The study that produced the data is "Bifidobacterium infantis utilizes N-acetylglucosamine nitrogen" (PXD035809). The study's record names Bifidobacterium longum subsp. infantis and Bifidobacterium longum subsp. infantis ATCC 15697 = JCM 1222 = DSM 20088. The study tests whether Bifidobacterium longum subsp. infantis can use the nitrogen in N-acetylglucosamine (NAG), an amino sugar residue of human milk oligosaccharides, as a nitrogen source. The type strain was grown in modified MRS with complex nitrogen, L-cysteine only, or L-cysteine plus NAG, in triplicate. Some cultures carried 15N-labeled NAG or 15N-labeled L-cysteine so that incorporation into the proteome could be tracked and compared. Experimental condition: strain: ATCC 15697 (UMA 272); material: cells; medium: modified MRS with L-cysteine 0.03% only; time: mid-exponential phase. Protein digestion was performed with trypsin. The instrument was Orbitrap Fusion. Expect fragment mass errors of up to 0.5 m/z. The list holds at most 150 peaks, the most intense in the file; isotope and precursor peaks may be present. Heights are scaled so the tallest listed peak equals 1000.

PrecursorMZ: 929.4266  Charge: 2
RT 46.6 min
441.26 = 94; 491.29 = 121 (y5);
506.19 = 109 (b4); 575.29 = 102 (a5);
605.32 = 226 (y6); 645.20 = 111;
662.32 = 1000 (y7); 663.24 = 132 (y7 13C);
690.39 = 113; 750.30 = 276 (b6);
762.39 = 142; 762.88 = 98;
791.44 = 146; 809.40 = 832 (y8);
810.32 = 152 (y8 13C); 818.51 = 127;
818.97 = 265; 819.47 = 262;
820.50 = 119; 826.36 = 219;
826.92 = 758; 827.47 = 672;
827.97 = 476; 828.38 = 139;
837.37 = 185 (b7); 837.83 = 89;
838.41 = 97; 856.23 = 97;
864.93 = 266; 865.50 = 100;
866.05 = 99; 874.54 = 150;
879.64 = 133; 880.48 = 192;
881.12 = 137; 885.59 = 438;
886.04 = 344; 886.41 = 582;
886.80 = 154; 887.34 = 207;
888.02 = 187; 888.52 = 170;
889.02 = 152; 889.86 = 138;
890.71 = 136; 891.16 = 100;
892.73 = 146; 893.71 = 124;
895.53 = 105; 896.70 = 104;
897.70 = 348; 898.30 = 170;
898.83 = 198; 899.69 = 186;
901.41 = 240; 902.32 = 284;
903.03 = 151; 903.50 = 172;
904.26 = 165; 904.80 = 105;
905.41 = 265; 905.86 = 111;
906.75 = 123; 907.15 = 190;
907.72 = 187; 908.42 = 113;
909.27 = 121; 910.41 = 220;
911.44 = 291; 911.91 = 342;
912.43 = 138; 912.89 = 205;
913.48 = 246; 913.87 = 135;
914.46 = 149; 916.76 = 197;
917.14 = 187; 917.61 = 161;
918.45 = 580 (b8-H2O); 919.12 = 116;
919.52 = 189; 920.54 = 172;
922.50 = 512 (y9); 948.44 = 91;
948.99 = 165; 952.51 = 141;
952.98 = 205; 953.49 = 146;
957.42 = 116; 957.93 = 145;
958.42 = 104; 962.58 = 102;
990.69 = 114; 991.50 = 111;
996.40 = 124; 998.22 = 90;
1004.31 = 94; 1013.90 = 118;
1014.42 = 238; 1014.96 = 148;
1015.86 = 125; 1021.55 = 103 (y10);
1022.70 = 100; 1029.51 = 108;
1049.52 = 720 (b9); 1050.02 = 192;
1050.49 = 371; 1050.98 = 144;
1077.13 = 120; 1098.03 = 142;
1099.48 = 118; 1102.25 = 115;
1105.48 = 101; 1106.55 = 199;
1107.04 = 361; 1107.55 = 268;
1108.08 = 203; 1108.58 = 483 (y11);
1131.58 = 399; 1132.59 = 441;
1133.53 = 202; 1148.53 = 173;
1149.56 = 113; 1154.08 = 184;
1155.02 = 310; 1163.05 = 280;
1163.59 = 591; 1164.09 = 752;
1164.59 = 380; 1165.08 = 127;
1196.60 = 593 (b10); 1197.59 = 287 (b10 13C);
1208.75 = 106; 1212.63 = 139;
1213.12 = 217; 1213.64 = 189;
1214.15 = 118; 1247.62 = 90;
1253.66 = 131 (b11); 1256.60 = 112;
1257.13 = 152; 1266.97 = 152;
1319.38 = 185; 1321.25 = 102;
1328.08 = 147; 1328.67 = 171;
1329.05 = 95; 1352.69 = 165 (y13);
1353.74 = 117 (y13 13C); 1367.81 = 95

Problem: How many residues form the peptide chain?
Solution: It has 17 residues.

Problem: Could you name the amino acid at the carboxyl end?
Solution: The residue is arginine (R).

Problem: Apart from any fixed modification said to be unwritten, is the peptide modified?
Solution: Yep: acetylation on the N-terminus.

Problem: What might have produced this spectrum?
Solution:
  (+42.01)-SFNDPFSVLFGNGGDSR | 0.99